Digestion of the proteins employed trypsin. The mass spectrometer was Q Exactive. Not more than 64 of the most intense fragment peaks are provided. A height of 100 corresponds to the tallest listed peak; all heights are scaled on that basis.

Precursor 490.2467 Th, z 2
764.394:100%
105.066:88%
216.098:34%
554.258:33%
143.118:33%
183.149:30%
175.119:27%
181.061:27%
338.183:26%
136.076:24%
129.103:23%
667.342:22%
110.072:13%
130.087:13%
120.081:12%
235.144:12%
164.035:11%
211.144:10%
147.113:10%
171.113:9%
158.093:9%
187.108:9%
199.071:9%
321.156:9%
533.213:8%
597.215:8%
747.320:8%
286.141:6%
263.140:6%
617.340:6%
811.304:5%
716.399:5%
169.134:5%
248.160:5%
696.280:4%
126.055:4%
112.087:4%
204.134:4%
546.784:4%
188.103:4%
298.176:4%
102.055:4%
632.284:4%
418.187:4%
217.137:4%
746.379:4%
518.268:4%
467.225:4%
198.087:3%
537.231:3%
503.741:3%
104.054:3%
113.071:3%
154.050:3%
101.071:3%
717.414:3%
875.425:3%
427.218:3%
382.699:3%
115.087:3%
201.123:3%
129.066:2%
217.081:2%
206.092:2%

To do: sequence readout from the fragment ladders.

With m/z 490.2467 and charge 2+, the precursor has a neutral mass of 978.479 Da.

y-ion series, C-terminus onward, starting at 19.018 (water plus a proton):
y1 175.119: +156.101 = R
y2 338.183: +163.064 = Y
y3 467.225: +129.042 = E
y4 554.258: +87.033 = S
y5 667.342: +113.084 = L/I
y6 764.394: +97.052 = P
Step from the last y ion to MH+: 215.09 = tentatively N + T, or Q + S, order unknown

These steps get as far as [215.09]PLSEYR, leaving the gaps open. L = Leu or Ile.

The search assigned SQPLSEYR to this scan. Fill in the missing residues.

SQ accounts for the 215.09 gap (calc. 215.091).
Total: 978.477 Da calculated, 978.479 Da from the precursor.

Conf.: 99%
Labelled peaks:
* 101.071 = imm(Q)
* 102.055 = imm(E)
* 112.087 = imm(R-NH3)
* 136.076 = imm(Y)
* 158.093 = y1-NH3
* 175.119 = y1
* 183.149 = int(PL-CO)
* 188.103 = a2
* 198.087 = b2-H2O
* 199.071 = b2-NH3
* 201.123 = int(LS)
* 211.144 = int(PL)
* 216.098 = b2
* 217.081 = int(SE)
* 298.176 = int(PLS)
* 321.156 = y2-NH3
* 338.183 = y2
* 382.699 = y6^2+
* 427.218 = int(PLSE)
* 467.225 = y3
* 537.231 = y4-NH3
* 554.258 = y4
* 667.342 = y5
* 746.379 = y6-H2O
* 764.394 = y6
* 875.425 = y7-NH3